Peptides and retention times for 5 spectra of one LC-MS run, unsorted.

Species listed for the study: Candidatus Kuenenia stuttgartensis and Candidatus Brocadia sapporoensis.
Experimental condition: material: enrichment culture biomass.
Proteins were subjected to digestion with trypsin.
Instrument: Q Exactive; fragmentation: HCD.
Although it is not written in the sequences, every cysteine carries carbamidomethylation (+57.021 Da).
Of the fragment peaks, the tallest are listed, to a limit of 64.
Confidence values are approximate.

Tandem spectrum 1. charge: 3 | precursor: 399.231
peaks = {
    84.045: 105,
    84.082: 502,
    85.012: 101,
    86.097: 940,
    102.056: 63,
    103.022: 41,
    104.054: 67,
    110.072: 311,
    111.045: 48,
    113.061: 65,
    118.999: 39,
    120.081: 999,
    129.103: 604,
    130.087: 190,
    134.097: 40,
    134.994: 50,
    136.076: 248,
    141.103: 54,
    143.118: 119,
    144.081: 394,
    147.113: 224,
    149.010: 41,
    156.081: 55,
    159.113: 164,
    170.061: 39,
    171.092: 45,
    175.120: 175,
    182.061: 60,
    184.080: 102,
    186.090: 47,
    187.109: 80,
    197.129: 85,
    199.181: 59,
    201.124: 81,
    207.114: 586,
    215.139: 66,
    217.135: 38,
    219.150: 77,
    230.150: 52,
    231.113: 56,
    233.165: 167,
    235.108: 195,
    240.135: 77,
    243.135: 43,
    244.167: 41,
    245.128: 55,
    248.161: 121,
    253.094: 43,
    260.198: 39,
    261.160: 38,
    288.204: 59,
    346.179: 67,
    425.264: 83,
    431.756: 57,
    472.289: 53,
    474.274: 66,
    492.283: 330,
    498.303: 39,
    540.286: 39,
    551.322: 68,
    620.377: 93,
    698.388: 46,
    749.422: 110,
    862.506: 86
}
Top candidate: VSFLEKPFTK
Certainty: 99%
Fragment matches: 84.05 E-H2O immonium; 84.08 K-NH3 immonium; 86.10 L/I immonium; 102.06 E immonium; 120.08 F immonium; 129.10 y_1-H2O; 130.09 y_1-NH3; 147.11 y_1; 159.11 a_2; 187.11 b_2; 230.15 y_2-H2O; 248.16 y_2; 346.18 internal-PFT; 431.76 y_7++; 474.27 y_4-H2O; 492.28 y_4; 620.38 y_5; 749.42 y_6; 862.51 y_7
Retention time: 49.9 min

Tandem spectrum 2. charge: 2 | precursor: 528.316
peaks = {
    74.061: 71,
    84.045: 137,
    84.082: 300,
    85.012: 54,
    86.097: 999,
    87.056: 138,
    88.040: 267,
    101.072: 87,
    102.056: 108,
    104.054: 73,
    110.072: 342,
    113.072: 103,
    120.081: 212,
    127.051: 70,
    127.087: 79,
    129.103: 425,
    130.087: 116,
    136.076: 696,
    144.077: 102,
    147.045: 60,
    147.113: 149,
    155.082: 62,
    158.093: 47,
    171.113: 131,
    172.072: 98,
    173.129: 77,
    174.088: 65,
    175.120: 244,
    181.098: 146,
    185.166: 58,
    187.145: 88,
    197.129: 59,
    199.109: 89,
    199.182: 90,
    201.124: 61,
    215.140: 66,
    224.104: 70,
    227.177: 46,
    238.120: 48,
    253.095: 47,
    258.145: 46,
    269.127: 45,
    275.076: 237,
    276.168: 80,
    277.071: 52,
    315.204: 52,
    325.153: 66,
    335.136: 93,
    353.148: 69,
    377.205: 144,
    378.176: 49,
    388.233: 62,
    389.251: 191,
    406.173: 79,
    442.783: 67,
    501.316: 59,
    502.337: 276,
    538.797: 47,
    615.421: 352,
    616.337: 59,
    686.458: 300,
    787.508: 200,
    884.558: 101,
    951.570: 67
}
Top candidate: NGPTALILTR
Certainty: 99%
Fragment matches: 74.06 T immonium; 86.10 L/I immonium; 87.06 a_1; 144.08 a_2; 158.09 y_1-NH3; 172.07 b_2; 175.12 y_1; 269.13 b_3; 276.17 y_2; 353.15 b_4-NH3; 389.25 y_3; 442.78 y_8++; 502.34 y_4; 615.42 y_5; 686.46 y_6; 787.51 y_7; 884.56 y_8
Retention time: 49.6 min

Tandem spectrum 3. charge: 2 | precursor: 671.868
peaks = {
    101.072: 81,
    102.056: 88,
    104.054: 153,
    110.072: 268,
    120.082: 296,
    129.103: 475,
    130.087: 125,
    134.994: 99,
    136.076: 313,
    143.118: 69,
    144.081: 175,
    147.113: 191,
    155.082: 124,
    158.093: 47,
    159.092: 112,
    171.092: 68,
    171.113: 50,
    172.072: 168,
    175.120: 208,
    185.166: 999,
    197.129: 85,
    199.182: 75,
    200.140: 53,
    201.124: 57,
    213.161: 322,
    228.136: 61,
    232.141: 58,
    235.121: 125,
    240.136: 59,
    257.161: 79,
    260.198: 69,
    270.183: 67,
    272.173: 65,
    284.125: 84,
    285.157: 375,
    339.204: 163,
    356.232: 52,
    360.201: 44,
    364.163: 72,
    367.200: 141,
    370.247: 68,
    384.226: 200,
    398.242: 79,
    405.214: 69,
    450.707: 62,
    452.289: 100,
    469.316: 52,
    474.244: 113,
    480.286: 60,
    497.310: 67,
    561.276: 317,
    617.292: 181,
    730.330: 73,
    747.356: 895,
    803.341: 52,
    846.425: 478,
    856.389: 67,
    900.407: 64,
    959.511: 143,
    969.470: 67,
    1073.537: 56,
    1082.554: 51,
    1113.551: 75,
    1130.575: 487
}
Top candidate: VIGNLVWSNQGR
Certainty: 99%
Fragment matches: 101.07 Q immonium; 143.12 internal-IG-CO; 158.09 y_1-NH3; 159.09 W immonium; 171.11 internal-IG; 172.07 internal-GN; 175.12 y_1; 185.17 a_2; 200.14 internal-NL-CO; 213.16 b_2; 228.14 internal-NL; 232.14 y_2; 270.18 b_3; 285.16 internal-IGN; 356.23 a_4; 360.20 y_3; 367.20 b_4-NH3; 384.23 b_4; 398.24 internal-IGNL; 469.32 a_5; 474.24 y_4; 480.29 b_5-NH3; 497.31 b_5; 561.28 y_5; 730.33 y_6-NH3; 747.36 y_6; 846.43 y_7; 959.51 y_8; 1113.55 y_10-NH3; 1130.58 y_10
Retention time: 62.2 min

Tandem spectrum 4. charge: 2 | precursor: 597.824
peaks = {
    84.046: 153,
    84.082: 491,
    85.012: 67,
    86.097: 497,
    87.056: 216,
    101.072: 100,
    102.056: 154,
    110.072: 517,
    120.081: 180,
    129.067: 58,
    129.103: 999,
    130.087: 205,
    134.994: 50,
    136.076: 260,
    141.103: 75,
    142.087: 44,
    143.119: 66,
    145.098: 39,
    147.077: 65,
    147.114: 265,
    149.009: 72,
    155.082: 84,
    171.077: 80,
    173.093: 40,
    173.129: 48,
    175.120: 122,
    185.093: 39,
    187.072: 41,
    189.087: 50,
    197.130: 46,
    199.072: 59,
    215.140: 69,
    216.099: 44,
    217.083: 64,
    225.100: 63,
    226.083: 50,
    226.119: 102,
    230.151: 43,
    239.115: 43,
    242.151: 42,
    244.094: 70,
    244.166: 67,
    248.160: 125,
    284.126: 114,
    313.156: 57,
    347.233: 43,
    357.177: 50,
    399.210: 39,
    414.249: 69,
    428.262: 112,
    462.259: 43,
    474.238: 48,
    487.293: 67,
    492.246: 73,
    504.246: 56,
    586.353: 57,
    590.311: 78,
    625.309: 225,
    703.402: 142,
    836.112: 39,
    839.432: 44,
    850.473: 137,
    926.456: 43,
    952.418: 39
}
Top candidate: TDKFIQDVTK
Certainty: 99%
Fragment matches: 84.05 Q-NH3 immonium; 84.08 K-NH3 immonium; 86.10 L/I immonium; 101.07 Q immonium; 120.08 F immonium; 129.10 y_1-H2O; 130.09 y_1-NH3; 147.11 y_1; 189.09 a_2; 199.07 b_2-H2O; 217.08 b_2; 230.15 y_2-H2O; 248.16 y_2; 347.23 y_3; 357.18 internal-IQD; 462.26 y_4; 474.24 b_8++; 492.25 b_4; 504.25 internal-FIQD; 590.31 y_5; 703.40 y_6; 850.47 y_7
Retention time: 32.4 min

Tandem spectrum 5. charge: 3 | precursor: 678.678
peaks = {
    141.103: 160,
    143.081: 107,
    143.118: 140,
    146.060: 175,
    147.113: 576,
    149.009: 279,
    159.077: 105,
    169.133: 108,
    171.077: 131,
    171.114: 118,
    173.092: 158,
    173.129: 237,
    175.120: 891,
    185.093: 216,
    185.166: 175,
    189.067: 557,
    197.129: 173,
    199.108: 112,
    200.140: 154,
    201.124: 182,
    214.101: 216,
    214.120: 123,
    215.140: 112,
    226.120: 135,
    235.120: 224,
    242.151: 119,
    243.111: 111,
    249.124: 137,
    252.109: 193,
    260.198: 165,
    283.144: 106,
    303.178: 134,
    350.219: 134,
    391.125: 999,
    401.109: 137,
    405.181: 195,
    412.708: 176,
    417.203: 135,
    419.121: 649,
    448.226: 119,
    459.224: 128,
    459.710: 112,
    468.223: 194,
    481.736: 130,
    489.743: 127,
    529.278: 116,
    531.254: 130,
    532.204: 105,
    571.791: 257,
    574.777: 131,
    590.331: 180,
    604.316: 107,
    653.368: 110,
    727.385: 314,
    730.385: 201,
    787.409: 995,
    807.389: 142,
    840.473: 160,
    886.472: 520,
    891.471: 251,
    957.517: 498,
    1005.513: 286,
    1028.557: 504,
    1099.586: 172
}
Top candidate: DSHKGPANQAAAVGNELAQR
Certainty: 99%
Fragment matches: 175.12 y_1; 214.12 internal-AAA; 226.12 internal-GPA; 242.15 internal-AAV; 283.14 internal-PAN; 303.18 y_2; 459.22 b_9-H2O++; 459.71 b_9-NH3++; 468.22 b_4; 574.78 b_12++; 730.39 y_6; 787.41 y_7; 807.39 b_8; 886.47 y_8; 957.52 y_9; 1028.56 y_10; 1099.59 y_11
Retention time: 41.5 min